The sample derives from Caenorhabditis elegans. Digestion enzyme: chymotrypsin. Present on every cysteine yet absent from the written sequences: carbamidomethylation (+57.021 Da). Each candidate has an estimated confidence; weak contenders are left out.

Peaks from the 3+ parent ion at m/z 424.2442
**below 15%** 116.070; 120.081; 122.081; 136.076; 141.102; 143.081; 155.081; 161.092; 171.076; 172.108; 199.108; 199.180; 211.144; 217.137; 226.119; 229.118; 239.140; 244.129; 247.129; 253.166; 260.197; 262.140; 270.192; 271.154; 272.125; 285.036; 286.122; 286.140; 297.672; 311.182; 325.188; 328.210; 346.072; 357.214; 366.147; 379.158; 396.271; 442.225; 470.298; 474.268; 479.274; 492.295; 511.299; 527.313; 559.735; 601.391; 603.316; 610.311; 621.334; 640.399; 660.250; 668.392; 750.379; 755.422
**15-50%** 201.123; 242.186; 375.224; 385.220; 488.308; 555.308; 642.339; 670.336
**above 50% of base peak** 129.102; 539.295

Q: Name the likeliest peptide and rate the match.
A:
1) DLRPGMIIKDL: 0.99

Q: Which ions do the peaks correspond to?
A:
- y2 +DL, 247.129
- y3 +K, 375.224
- y4 +I, 488.308
- y5 +I, 601.391
- b2 +DL, 229.118
- b3 +R, 385.220
- b5 +PG, 539.295
- b6 +M, 670.336
- y3-H2O, 357.214
- y4-H2O, 470.298
- a2, 201.123
- a5, 511.299
- a6, 642.339
- internal PGM, 286.122
- internal RPG, 311.182
- internal RPGM, 442.225

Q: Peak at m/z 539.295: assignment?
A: What appears at m/z 539.295 is b5, namely the first 5 residues (DLRPG), charge 1+.